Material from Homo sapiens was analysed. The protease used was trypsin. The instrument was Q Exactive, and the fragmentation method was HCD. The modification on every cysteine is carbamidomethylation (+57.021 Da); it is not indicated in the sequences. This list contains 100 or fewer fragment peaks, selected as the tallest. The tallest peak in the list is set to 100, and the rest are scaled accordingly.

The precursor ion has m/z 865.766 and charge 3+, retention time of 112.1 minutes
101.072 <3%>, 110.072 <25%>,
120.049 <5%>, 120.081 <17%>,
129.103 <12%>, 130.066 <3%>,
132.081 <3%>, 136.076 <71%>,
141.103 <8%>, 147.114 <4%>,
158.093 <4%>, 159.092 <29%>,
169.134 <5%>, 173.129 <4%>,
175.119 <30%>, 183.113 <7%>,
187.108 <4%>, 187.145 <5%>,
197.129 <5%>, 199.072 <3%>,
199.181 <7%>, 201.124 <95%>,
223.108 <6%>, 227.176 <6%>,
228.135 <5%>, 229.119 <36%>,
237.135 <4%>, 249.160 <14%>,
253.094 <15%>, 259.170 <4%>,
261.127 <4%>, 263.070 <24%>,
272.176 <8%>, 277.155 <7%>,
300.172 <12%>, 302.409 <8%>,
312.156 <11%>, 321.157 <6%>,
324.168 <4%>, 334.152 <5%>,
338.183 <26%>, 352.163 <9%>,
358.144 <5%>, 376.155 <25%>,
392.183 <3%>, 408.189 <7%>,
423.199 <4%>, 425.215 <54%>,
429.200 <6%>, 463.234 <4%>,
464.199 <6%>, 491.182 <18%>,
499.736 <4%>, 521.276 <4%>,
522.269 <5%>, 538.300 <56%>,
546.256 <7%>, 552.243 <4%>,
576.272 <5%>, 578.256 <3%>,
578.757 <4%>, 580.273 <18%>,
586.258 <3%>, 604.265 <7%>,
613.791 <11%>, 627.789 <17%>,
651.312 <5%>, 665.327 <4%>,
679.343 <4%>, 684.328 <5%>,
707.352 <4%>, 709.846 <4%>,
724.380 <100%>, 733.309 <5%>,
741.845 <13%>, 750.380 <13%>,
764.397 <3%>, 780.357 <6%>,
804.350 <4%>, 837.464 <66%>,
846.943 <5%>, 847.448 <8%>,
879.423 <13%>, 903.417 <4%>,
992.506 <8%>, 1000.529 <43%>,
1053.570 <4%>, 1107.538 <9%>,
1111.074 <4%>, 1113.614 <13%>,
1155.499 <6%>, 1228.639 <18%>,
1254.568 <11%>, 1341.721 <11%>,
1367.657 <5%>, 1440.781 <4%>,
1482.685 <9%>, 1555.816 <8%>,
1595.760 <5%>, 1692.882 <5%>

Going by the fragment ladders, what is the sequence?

The precursor m/z of 865.766 at charge 3+ translates to a neutral mass of 2594.276 Da.

Starting from water plus a proton (19.018), the y series reads from the C-terminus:
y1 175.119: +156.101 = R
y2 338.183: +163.064 = Y
y3 425.215: +87.032 = S
y4 538.300: +113.085 = L/I
y5 724.380: +186.080 = W
y6 837.464: +113.084 = L/I
y7 1000.529: +163.065 = Y
y8 1113.614: +113.085 = L/I
y9 1228.639: +115.025 = D
y10 1341.721: +113.082 = L/I
y11 1440.781: +99.060 = V
y12 1555.816: +115.035 = D
y13 1692.882: +137.066 = H
Intact peptide (MH+) less the final y ion: 902.40 = a gap, left open

Beginning at a proton (1.007), read the b ions from the N-terminus:
b2 229.119: +228.112 = possibly D + L/I, or E + V, or M + P (order not shown)
b3 376.155: +147.036 = M(+15.99)
b4 491.182: +115.027 = D
b5 604.265: +113.083 = L/I
b6 733.309: +129.044 = E
b7 804.350: +71.041 = A
b8 903.417: +99.067 = V
b10 1155.499: +252.082 = possibly D + H (order not shown)
b11 1254.568: +99.069 = V
b12 1367.657: +113.089 = L/I
b13 1482.685: +115.028 = D
b14 1595.760: +113.075 = L/I

So far the sequence reads <gap 228.112>M[+15.9949]DLEAVHDVLDLYLWLSYR, with masses in place of the unread parts. Any L could be I.

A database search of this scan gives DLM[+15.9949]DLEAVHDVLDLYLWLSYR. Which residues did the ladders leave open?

228.112: DL, 228.111 by calculation
Its calculated mass is 2594.273 Da, and the precursor gives 2594.276.

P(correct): 0.99
Peak labels: 724.38 y5 | 201.12 a2 | 136.08 Y immonium | 837.46 y6 | 538.30 y4 | 425.22 y3 | 1000.53 y7 | 229.12 b2 | 175.12 y1 | 159.09 W immonium | 338.18 y2 | 110.07 H immonium | 376.16 b3 | 263.07 int(M[+15.9949]D) | 491.18 b4 | 1228.64 y9 | 627.79 b11 2+ | 253.09 int(HD) | 249.16 int(LY-CO) | 1113.61 y8 | 741.85 b13 2+ | 300.17 int(LW) | 1254.57 b11 | 312.16 b3-CH4SO | 1341.72 y10 | 1482.69 b13 | 352.16 int(VHD) | 847.45 y13 2+ isotope | 1555.82 y12 | 272.18 int(LW-CO) | 277.16 int(LY) | 604.27 b5 | 408.19 y3-NH3 | 429.20 int(DLEA) | 1155.50 b10 | 321.16 y2-NH3 | 846.94 y13 2+ | 358.14 b3-H2O | 1692.88 y13 | 733.31 b6 | 1367.66 b12 | 684.33 b12 2+ | 1595.76 b14 | 576.27 a5 | 158.09 y1-NH3 | 804.35 b7 | 1440.78 y11 | 423.20 int(AVHD) | 261.13 int(LM[+15.9949]) | 463.23 int(YLW) | 578.76 b10 2+ isotope | 707.35 y5-NH3 | 237.14 int(VH) | 903.42 b8 | 521.28 y4-NH3 | 578.26 b10 2+ | 392.18 int(DLY) | 586.26 b5-H2O